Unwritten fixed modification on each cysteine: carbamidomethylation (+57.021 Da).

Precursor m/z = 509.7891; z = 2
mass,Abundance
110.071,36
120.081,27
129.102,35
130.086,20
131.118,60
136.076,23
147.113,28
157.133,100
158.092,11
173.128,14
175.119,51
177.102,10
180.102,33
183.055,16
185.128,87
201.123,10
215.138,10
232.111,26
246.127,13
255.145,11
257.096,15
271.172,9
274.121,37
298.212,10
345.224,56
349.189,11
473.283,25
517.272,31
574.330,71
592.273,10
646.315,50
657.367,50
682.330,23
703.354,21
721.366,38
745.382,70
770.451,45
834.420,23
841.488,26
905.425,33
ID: IALM[+15.9949]TGQIR, 99%
Formula: C43H79N13O13S
Explained intensity: 42%
Bonds covered: 5 of 8
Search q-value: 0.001
Neutral mass: 1017.564 Da
Identified fragments:
  157.133 a2
  158.092 y1-NH3
  175.119 y1
  185.128 b2
  298.212 b3
  473.283 y4
  574.330 y5
  657.367 y6-CH4SO
  703.354 y6-H2O
  721.366 y6
  770.451 y7-CH4SO
  841.488 y8-CH4SO

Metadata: The study's record names Spodoptera frugiperda and Trichoplusia ni. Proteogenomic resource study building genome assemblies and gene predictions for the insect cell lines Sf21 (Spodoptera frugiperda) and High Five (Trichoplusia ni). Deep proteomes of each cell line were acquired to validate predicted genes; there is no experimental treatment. Sample conditions: strain: Sf21; material: cells; extract: tryptic peptides, high pH reversed-phase prefractionated; method: MaxQuant Andromeda peak list, HCD FTMS. Proteins were proteolysed with trypsin. Fragments with a clear isotope pattern were recalculated as singly charged ions.